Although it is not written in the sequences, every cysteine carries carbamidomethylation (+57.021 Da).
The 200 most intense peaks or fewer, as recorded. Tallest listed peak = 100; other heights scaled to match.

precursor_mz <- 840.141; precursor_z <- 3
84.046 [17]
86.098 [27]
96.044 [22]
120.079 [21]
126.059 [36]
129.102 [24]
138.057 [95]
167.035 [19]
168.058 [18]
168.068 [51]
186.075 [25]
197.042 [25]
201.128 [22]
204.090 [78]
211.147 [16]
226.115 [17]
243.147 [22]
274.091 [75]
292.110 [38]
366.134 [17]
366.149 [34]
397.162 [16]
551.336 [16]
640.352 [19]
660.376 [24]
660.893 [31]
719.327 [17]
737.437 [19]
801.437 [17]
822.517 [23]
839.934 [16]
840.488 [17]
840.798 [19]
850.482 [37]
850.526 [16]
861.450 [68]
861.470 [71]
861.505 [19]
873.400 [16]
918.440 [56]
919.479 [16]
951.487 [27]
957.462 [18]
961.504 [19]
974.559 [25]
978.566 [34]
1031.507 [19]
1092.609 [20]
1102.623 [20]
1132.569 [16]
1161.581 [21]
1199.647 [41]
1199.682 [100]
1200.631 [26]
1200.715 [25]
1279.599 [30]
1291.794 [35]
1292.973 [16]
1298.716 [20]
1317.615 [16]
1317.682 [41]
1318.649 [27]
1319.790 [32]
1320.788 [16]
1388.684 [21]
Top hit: (pyro)-QRLLGWIQNKVPQLPITNFNR, good, 90%
Explained intensity: 21%
Bond coverage: 8 of 20
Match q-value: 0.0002
From protein: Filamin-C (FLNC, Q14315)
Position in protein: 163-183
Protein's organism: Homo sapiens
Observed mass: 2517.401 Da
Annotation:
861.450 → y7
974.559 → y8
1199.647 → y10
1298.716 → y11
551.336 → b5
850.482 → b7
978.566 → b8
1092.609 → b9
660.376 → b11²⁺
126.059 → b2-NH3²⁺
961.504 → b8-NH3
84.046 → a1
86.098 → L/I immonium
120.079 → F immonium

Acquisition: organism=Homo sapiens. Deep one-shot shotgun proteome profiling of an adult human dermal fibroblast cell line using a two-meter monolithic silica C18 capillary column without prefractionation. Triplicate measurements were merged to build a customised protein database for a project on iPS cells. Protein digestion was performed with trypsin. The spectra were recorded on TripleTOF 5600.